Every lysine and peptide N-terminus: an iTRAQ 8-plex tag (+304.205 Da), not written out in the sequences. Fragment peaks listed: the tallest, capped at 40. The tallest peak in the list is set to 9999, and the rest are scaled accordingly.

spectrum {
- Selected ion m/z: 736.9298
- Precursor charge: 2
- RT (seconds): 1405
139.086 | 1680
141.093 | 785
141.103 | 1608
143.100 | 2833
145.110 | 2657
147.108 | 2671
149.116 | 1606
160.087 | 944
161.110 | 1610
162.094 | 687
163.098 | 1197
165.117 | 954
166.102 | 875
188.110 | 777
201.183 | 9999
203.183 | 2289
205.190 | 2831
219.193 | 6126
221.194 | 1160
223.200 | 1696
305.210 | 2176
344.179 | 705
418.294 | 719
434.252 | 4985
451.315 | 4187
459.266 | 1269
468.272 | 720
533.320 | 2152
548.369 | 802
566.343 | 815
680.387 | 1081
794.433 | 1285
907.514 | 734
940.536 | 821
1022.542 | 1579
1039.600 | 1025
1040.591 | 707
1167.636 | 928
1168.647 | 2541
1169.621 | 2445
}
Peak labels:
mz,ion
451.315,y1 +K
566.343,y2 +D
940.536,y5 +FNL
1039.600,y6 +V
434.252,b1 +E
533.320,b2 +V
680.387,b3 +F
794.433,b4 +N
907.514,b5 +L
1022.542,b6 +D
305.210,intact tag
Proposed peptides: {"EVFNLDK": 0.99}
Formula: C53[13C]14H109N15[15N]2O19 | Monoisotopic mass: 1471.8496 Da | Precursor error: -3.1 ppm | Intensity explained: 27% | Bond coverage: 6 of 6 | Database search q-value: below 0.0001 | Taxon: Acanthochromis polyacanthus

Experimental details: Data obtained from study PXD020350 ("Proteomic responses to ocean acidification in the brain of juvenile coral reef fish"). Origin (species): Acanthochromis polyacanthus. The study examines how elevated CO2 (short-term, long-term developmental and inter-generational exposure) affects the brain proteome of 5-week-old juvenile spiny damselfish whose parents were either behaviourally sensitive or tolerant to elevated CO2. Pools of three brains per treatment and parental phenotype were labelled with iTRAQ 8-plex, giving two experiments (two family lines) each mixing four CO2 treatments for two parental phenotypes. The sample: material: whole brain; time: juvenile, 5 weeks old; extract: protein, tryptic peptides, SCX fractionated; mixed channels: control and elevated CO2 (short-term, long-term, inter-generational) for sensitive and tolerant parental phenotypes. Proteolysis was carried out with trypsin. Which instrument? Q Exactive HF.